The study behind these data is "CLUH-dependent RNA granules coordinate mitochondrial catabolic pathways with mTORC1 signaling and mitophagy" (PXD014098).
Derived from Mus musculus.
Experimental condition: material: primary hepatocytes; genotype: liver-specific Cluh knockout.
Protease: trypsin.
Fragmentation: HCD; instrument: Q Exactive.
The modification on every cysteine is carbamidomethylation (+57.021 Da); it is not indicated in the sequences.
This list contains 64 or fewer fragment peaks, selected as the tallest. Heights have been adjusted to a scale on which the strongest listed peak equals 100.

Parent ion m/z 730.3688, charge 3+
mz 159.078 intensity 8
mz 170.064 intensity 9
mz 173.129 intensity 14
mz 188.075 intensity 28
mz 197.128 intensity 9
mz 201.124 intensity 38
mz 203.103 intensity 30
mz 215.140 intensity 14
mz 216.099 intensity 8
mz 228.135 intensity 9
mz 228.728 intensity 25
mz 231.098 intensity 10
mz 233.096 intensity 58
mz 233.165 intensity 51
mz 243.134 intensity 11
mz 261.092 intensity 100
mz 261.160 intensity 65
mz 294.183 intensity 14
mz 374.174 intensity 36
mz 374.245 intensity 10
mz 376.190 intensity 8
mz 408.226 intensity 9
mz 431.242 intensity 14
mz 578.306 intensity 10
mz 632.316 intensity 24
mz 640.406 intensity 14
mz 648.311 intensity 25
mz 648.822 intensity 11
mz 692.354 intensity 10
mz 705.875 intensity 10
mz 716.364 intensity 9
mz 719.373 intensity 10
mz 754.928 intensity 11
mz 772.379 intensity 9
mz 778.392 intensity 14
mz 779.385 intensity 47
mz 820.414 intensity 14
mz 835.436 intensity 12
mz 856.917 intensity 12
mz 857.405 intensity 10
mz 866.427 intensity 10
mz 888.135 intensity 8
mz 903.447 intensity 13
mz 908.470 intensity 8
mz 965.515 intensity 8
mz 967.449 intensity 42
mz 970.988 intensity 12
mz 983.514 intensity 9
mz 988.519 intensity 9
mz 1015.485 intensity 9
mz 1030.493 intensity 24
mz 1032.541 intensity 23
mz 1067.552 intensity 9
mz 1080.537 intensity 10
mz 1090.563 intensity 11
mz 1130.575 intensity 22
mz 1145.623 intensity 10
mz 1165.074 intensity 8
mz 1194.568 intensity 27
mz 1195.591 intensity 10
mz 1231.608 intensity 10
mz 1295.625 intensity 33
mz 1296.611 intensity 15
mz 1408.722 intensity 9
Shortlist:
  MELFLFLTNIM(ox)QNFHFK | high, 99%
Mods: oxidation on M11
Chemical formula: C104H153N23O25S2
Theoretical neutral mass: 2188.0849 Da
Error: -0.2 ppm
Intensity explained: 40%
Assignments: 294.183: y2 | 431.242: y3 | 578.306: y4 | 692.354: y5 | 820.414: y6 | 967.449: y7 | 1080.537: y8 | 1194.568: y9 | 1295.625: y10 | 648.311: y10^2 | 1408.722: y11 | 778.392: y12^2 | 908.470: y14^2 | 261.092: b2 | 374.174: b3 | 903.447: y7-CH4SO | 1130.575: y9-CH4SO | 233.096: a2 | 374.245: LFL internal